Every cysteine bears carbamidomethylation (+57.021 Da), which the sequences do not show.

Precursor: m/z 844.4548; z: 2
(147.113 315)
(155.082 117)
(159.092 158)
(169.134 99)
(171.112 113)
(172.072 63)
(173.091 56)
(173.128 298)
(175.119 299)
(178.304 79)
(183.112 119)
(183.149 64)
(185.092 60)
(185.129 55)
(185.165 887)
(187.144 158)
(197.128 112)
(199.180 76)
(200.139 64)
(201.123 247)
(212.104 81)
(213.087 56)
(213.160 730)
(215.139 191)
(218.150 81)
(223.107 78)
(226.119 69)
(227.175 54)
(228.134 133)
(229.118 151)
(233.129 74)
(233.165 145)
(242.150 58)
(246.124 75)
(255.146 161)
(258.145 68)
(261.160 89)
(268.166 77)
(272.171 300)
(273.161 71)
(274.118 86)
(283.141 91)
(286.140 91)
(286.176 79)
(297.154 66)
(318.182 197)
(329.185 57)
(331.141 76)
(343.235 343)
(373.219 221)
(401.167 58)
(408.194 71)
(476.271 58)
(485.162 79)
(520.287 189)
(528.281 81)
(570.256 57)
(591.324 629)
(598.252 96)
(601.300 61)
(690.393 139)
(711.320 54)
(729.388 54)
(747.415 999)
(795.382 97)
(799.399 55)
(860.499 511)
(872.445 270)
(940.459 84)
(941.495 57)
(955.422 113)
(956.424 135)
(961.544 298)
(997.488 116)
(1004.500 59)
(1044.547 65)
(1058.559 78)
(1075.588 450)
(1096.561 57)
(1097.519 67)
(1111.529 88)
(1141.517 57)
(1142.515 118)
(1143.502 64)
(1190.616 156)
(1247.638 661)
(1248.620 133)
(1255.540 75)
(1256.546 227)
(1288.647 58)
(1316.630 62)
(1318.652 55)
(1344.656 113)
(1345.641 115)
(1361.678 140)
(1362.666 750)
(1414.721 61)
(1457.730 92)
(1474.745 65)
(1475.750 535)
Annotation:
175.119: y(1)
272.171: y(2)
373.219: y(3)
520.287: y(4)
591.324: y(5)
690.393: y(6)
747.415: y(7)
860.499: y(8)
961.544: y(9)
1075.588: y(10)
1190.616: y(11)
1247.638: y(12)
1362.666: y(13)
1475.750: y(14)
213.160: b(2)
941.495: b(9)
255.146: y(2)-NH3
1058.559: y(10)-NH3
1344.656: y(13)-H2O
1345.641: y(13)-NH3
1457.730: y(14)-H2O
185.165: a(2)
171.112: int(LG)
187.144: int(TL-CO)
197.128: int(TL-H2O)
201.123: int(LN[Deamidated]-CO)
215.139: int(TL)
228.134: int(GVA)
229.118: int(LN[Deamidated])
286.140: int(LN[Deamidated]G)
318.182: int(VAF)
401.167: int(LN[Deamidated]GD)
Sequence: LVLN[Deamidated]GDNTLGVAFTPR
Match confidence: 0.98
Alternative assignments: none close
Elemental formula: C75H122N20O24; Explained intensity: 60%; Backbone bonds with an ion: 14 of 15; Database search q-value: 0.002

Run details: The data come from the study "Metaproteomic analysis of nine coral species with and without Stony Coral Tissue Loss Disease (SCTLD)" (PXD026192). Coral skeleton with tissue was lysed in 5% SDS by brushing and tip sonication, then reduced (DTT), alkylated (CAA) and trypsin-digested on micro S-traps; label-free bottom-up LC-MS/MS on an Orbitrap Fusion Lumos. Experimental condition: organism: Meandrina meandrites; material: coral nubbin (tissue with skeleton). The protease here was trypsin. The mass spectrometer was Orbitrap Fusion Lumos.